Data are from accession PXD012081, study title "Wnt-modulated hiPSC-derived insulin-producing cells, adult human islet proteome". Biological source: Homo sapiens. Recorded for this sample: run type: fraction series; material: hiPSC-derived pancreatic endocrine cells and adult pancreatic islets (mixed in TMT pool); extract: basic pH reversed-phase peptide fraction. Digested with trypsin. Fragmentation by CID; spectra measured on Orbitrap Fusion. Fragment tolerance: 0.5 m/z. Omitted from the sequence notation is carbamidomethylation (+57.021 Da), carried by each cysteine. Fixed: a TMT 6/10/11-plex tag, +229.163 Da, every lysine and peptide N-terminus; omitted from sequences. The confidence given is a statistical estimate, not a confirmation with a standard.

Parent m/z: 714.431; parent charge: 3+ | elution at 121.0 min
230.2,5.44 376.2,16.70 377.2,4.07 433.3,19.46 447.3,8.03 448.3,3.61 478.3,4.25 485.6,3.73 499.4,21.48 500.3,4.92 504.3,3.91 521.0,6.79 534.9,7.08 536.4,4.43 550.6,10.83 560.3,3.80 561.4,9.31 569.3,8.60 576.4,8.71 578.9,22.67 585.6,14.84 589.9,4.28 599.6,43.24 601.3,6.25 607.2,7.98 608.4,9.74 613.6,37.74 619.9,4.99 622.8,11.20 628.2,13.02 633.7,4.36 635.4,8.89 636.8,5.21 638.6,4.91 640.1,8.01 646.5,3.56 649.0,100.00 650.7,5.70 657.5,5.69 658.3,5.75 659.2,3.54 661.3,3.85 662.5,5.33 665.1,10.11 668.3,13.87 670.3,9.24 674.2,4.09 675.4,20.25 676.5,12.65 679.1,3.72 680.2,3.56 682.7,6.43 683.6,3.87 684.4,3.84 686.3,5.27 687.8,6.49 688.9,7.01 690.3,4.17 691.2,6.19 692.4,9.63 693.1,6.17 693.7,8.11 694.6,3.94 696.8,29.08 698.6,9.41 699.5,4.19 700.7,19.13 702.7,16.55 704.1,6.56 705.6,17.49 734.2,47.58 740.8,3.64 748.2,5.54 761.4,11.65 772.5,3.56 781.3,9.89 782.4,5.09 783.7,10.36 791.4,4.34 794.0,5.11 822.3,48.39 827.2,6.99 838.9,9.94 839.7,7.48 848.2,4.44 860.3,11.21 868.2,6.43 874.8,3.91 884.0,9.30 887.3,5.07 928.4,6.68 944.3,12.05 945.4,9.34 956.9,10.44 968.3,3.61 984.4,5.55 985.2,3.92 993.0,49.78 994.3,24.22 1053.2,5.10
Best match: GPDVKLEGPDVSLK
Confidence in the match: secure, 99%
Monoisotopic mass: 2140.2712 Da
Matched intensity: 22%
Bond coverage: 6 of 13
Protein: Neuroblast differentiation-associated protein AHNAK (AHNAK, Q09666)
Residues: 5268-5281
Peak identities:
376.2 y1
377.2 y1 isotope
499.4 b3
500.3 b3 isotope
576.4 y3
599.6 b7++
628.2 b8++
675.4 y4
734.2 b10++
783.7 b11++
822.3 y11++